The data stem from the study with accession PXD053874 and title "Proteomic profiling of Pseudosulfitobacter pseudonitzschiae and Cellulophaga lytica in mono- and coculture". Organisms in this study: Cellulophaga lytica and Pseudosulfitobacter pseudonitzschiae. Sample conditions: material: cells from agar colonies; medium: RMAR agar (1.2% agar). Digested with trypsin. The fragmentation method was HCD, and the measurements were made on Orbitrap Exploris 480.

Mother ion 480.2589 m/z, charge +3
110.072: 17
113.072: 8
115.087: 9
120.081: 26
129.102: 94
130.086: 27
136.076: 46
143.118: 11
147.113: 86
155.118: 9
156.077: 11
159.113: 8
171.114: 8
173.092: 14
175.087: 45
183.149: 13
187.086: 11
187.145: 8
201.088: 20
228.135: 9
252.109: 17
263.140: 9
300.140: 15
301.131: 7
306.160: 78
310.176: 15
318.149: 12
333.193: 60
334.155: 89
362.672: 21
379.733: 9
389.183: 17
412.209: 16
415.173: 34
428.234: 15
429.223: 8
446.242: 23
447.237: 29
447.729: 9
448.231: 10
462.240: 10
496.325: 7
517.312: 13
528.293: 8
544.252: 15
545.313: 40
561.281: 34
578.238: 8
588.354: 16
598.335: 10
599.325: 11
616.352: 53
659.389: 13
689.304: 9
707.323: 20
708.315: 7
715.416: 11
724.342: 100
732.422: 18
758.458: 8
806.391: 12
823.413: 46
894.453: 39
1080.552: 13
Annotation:
- 147.113: y1
- 310.176: y2
- 447.237: y3
- 561.281: y4
- 724.342: y5
- 362.672: y5++
- 823.413: y6
- 412.209: y6++
- 894.453: y7
- 447.729: y7++
- 1080.552: y9
- 446.242: b4
- 545.313: b5
- 616.352: b6
- 715.416: b7
- 129.102: y1-H2O
- 130.086: y1-NH3
- 544.252: y4-NH3
- 707.323: y5-NH3
- 806.391: y6-NH3
- 428.234: b4-H2O
- 429.223: b4-NH3
- 528.293: b5-NH3
- 598.335: b6-H2O
- 599.325: b6-NH3
- 588.354: a6
- 143.118: internal VA-CO
- 171.114: internal VA
- 252.109: internal NH
- 263.140: internal VY
- 300.140: internal VMS-H2O
- 301.131: internal HY
- 318.149: internal VMS
- 389.183: internal MSVA
- 415.173: internal YNH
- 578.238: internal YNHY
- 110.072: H immonium
- 136.076: Y immonium
Peptide: KVMSVAVYNHYK (prob. 0.99)
PTMs: none; Formula: C66H103N17O17S; Monoisotopic mass: 1437.7439 Da; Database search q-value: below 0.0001; From protein: ATP-dependent Clp protease ATP-binding subunit ClpX (clpX, F0RD58); Protein's organism: Cellulophaga lytica